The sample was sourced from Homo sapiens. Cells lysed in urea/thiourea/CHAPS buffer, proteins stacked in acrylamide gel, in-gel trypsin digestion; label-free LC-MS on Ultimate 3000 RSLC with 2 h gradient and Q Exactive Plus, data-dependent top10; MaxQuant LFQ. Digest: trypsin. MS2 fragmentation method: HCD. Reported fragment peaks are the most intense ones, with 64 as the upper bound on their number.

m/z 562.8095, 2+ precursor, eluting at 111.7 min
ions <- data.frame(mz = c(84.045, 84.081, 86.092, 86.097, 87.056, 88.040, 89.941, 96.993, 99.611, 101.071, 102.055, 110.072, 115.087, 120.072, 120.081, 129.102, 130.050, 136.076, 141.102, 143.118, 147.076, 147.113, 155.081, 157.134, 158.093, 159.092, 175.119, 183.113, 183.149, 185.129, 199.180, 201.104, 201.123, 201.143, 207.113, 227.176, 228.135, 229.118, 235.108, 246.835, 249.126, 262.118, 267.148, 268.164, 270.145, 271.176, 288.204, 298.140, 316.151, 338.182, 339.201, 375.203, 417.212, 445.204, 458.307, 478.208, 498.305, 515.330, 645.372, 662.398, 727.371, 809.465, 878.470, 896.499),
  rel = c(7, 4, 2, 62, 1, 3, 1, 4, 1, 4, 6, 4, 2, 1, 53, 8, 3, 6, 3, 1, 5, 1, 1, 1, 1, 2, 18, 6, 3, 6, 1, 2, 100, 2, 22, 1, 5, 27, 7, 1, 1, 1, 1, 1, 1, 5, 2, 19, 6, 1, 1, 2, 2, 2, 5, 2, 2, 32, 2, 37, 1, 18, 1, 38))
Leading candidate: DLSFFGGLLR (confident, 99%)
Modifications: none | Formula: C53H81N13O14 | Error: +1.6 ppm | Intensity explained: 82% | Bonds covered: 7 of 9 | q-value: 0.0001 | Protein: Prolyl 3-hydroxylase 1 (P3H1, Q32P28) | Position in protein: 106-115 | Species: Homo sapiens | Order not fixed by the main ion series: D1-L2, G7-L8
Ions assigned: 86.097 [L/I immonium], 88.040 [a1], 120.081 [F immonium], 158.093 [y1-NH3], 175.119 [y1], 199.180 [int LL-CO], 201.123 [a2], 207.113 [int SF-CO], 227.176 [int LL], 228.135 [int GGL], 229.118 [b2], 235.108 [int SF], 262.118 [int FGG], 271.176 [y2-NH3], 288.204 [y2], 298.140 [b3-H2O], 316.151 [b3], 375.203 [int FGGL], 445.204 [b4-H2O], 458.307 [y4], 498.305 [y5-NH3], 515.330 [y5], 645.372 [y6-NH3], 662.398 [y6], 809.465 [y7], 896.499 [y8]